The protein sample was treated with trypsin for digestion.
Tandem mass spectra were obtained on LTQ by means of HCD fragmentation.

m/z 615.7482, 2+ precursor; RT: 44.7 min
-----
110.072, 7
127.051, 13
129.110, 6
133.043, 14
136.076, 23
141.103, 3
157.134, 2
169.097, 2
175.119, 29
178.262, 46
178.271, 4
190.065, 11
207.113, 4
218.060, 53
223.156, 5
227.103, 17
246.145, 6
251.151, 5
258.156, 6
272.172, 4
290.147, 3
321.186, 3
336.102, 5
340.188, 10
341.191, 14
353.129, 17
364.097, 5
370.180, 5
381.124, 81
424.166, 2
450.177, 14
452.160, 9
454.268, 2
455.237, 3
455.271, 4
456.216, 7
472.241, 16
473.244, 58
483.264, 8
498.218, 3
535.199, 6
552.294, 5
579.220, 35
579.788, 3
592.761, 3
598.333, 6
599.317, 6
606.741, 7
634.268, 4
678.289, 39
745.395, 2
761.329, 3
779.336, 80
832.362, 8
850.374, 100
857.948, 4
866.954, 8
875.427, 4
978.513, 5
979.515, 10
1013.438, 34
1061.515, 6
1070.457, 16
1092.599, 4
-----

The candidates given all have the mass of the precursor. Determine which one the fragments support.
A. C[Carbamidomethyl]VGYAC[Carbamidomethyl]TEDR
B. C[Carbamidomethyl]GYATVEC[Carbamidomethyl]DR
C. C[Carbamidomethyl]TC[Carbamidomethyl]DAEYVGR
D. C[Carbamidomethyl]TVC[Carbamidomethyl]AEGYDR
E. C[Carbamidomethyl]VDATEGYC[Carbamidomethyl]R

The answer is B. How many b and y ions match? 3 for A, 12 for B, 2 for C, 3 for D and 3 for E.

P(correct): 99%
Annotation: {"850.374": "y7", "381.124": "b3", "779.336": "y6", "218.060": "b2", "678.289": "y5", "579.220": "y4", "1013.438": "y8", "175.119": "y1", "136.076": "Y immonium", "353.129": "a3", "1070.457": "y9", "133.043": "a1", "450.177": "y3", "190.065": "a2", "452.160": "b4", "832.362": "y7-H2O", "606.741": "precursor-H2O++", "535.199": "b5-H2O", "634.268": "b6-H2O", "498.218": "y8-H2O++", "290.147": "y2", "761.329": "y6-H2O", "424.166": "a4"}